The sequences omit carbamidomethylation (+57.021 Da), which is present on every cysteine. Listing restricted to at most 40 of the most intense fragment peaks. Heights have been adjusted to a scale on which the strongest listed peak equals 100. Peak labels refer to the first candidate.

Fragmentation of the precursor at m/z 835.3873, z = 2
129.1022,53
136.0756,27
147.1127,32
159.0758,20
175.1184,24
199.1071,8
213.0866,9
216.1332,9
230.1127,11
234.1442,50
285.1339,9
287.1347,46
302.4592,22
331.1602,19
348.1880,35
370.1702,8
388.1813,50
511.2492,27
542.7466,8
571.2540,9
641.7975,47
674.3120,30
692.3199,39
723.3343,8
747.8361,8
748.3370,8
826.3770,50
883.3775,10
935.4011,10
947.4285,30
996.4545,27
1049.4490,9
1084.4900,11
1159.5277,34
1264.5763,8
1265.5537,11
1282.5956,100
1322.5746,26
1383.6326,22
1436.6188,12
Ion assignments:
ion	m/z
y1	147.1127
y2	234.1442
y3	348.1880
y4	511.2492
y5	674.3120
y7	947.4285
y8	1084.4900
y8++	542.7466
y10	1282.5956
y10++	641.7975
y11	1383.6326
y11++	692.3199
b2	159.0758
b3	287.1347
b4	388.1813
b7	723.3343
b8	883.3775
b9	996.4545
b10	1159.5277
b11	1322.5746
b12	1436.6188
y1-H2O	129.1022
y2-H2O	216.1332
y3-NH3	331.1602
y10-H2O	1264.5763
y10-NH3	1265.5537
y12-NH3++	747.8361
b4-H2O	370.1702
b10-H2O++	571.2540
precursor-H2O++	826.3770
int TP	199.1071
int QT	230.1127
Imm-Y	136.0756
y12-NH3++ 13C	748.3370
First choice: TGQTPTHCIYYNSK
Probability: 99%
Modified residues: only the fixed ones
Elemental formula: C72H108N20O24S
Calculated monoisotopic mass: 1668.7566 Da
Mass error: +2.1 ppm
Intensity explained: 92%
Taxon: Nasonia vitripennis
Measured neutral mass: 1668.760 Da

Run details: In terms of species, the sample is from Nasonia vitripennis. Digestion protease: trypsin. Data acquired on Q Exactive HF.